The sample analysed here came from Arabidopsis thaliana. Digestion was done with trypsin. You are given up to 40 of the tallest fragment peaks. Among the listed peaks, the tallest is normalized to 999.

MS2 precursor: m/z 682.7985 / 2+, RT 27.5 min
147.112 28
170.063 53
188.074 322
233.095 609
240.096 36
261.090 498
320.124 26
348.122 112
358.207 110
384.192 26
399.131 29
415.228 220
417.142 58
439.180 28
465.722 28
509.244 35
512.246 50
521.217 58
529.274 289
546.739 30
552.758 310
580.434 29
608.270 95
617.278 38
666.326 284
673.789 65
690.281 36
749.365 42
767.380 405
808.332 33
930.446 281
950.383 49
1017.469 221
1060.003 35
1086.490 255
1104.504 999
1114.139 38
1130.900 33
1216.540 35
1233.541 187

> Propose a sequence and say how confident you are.
MESSYTHNGPNK (confidence 99%)

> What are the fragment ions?
y1 at 147.11, a2 at 233.10, b2 at 261.09, a3 at 320.12, b3 at 348.12, y3 at 358.21, y7++ at 384.19, y4 at 415.23, b4-H2O at 417.14, SSYT internal at 439.18, y8++ at 465.72, y9++ at 509.24, y5-NH3 at 512.25, y5 at 529.27, y10++ at 552.76, y11-H2O++ at 608.27, y11++ at 617.28, y6 at 666.33, precursor-H2O++ at 673.79, y7-H2O at 749.37, y7 at 767.38, y8 at 930.45, b8 at 950.38, y9 at 1017.47, y10-H2O at 1086.49, y10 at 1104.50, y11-NH3 at 1216.54, y11 at 1233.54

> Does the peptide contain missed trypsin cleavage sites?
No site was missed.

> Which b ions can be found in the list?
b2, b3 and b8.